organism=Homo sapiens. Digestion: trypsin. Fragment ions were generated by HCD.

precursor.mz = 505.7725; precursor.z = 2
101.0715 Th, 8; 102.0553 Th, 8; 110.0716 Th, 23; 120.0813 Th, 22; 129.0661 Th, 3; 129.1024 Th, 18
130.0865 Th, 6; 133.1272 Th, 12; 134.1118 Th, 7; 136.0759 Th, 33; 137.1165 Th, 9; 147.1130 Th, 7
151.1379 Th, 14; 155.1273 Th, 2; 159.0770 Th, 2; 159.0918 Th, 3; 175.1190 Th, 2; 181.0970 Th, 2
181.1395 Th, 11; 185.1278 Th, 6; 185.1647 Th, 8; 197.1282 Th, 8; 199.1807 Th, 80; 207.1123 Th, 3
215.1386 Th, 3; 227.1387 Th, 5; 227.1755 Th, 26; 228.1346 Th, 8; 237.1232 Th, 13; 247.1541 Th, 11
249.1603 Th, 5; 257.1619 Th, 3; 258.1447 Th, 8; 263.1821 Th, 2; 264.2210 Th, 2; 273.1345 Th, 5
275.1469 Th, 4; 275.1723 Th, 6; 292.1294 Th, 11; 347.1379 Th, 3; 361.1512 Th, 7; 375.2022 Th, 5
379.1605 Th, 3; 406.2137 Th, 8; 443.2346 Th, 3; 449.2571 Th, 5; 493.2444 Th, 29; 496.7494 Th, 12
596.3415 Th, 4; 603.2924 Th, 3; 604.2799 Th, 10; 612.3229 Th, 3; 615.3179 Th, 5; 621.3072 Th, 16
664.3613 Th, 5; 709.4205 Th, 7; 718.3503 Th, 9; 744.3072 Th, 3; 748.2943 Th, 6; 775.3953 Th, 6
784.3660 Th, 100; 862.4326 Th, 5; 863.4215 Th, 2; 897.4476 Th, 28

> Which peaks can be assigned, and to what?
147.11 (y1 +K) | 275.17 (y2 +Q) | 406.21 (y3 +M) | 493.24 (y4 +S) | 621.31 (y5 +Q) | 784.37 (y6 +Y) | 897.45 (y7 +L) | 227.18 (b2 +IL) | 129.10 (y1-18) | 130.09 (y1-17) | 257.16 (y2-18) | 258.14 (y2-17) | 603.29 (y5-18) | 604.28 (y5-17) | 199.18 (a2) | 292.13 (int YQ) | 347.14 (int QSM) | 361.15 (int YQS-18) | 379.16 (int YQS) | 101.07 (Q immonium) | 136.08 (Y immonium)

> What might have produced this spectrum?
1. ILYQSMQK [0.99]

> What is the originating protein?
General transcription factor 3C polypeptide 4 (GTF3C4, Q9UKN8), residues 583 to 590.